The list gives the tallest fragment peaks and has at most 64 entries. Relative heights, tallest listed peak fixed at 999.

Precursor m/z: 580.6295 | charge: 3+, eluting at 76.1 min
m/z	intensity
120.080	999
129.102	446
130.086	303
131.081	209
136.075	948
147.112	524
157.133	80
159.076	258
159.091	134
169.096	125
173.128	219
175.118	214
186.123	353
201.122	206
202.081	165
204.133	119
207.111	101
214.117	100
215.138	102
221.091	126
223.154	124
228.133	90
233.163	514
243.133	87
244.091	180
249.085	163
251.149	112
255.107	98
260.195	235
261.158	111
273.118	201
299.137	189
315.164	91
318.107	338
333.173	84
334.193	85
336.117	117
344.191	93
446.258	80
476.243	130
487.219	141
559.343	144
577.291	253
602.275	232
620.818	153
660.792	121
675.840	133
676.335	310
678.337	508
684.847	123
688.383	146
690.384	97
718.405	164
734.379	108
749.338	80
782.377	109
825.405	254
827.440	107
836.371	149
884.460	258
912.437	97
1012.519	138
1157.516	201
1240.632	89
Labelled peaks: 129.10 y1-H2O, 130.09 y1-NH3, 131.08 a2, 147.11 y1, 159.08 b2, 255.11 b3-H2O, 260.20 y2, 273.12 b3, 559.34 y5, 620.82 y11++, 675.84 y12-H2O++, 676.34 y12-NH3++, 684.85 y12++, 690.38 y6, 734.38 y13++, 827.44 y7, 884.46 y8, 1012.52 y9, 1240.63 y11
Peptide matches:
1. ASNVQDIQGHMEAVIK	firm
Mods: none
Molecular formula: C73H122N22O25S
Theoretical neutral mass: 1738.8672 Da
Intensity explained: 30%
Cleavages seen: 11 of 15
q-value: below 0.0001

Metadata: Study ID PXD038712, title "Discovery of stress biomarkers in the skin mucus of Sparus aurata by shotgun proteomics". Sample source (organism): Sparus aurata. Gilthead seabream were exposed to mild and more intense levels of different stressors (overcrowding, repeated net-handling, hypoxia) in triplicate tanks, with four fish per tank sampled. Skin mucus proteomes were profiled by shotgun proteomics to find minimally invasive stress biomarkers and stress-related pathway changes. Recorded for this sample: material: skin mucus; treatment: hypoxia. Protease for the digest: trypsin. The mass spectrometer was Q Exactive.